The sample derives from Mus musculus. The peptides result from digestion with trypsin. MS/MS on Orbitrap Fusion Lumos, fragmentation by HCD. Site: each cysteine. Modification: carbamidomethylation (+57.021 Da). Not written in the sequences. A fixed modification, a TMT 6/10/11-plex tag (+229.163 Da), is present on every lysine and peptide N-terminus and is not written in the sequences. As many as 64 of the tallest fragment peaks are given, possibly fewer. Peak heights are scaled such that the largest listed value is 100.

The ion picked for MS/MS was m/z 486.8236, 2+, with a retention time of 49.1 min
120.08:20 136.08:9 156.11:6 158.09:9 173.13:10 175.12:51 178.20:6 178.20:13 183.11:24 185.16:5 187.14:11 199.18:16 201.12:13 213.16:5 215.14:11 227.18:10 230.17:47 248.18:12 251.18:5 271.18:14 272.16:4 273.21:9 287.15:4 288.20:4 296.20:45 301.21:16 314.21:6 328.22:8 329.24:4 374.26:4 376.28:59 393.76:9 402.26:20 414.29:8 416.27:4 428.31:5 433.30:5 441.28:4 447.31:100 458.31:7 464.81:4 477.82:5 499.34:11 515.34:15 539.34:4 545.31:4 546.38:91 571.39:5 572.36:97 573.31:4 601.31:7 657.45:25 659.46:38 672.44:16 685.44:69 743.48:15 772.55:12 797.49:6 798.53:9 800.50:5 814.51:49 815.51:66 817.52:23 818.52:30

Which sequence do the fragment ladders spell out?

The precursor ion at m/z 486.8236 carries charge 2+, so its neutral mass is 971.633 Da.

y series, C-terminal residue first, counted from water plus a proton (19.018):
y1 175.12: +156.10 = R
y2 288.20: +113.08 = L/I
y4 458.31: +170.11 = a gap (could be A + V, or G + L/I, in either order)
y5 571.39: +113.08 = L/I
y6 672.44: +101.05 = T
Interval from the last y ion to the full peptide (MH+): 300.20 = A with the terminal +229.16

We read the b series from the N-terminus, starting from a proton (1.007):
b1 301.21: +300.20 = A with the terminal +229.16
b2 402.26: +101.05 = T
b3 515.34: +113.08 = L/I
b4 572.36: +57.02 = G
b5 685.44: +113.08 = L/I
b6 798.53: +113.09 = L/I
Interval from the last b ion to the full peptide (MH+ less H2O): 156.10 = R

The spectrum matches ATIGLIR, whose calculated mass is 971.633 Da. Telling L from I takes more than these masses.

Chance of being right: 0.95
Fragment assignments: y1-NH3 158.09 | y1 175.12 | intact tag 230.17 | y2-NH3 271.18 | internal-TIG 272.16 | a1 273.21 | y2 288.20 | b1 301.21 | a2 374.26 | b2 402.26 | y4-NH3 441.28 | y4 458.31 | precursor-H2O²⁺ 477.82 | b3 515.34 | y5 571.39 | b4 572.36 | a5 657.45 | y6 672.44 | b5 685.44 | b6 798.53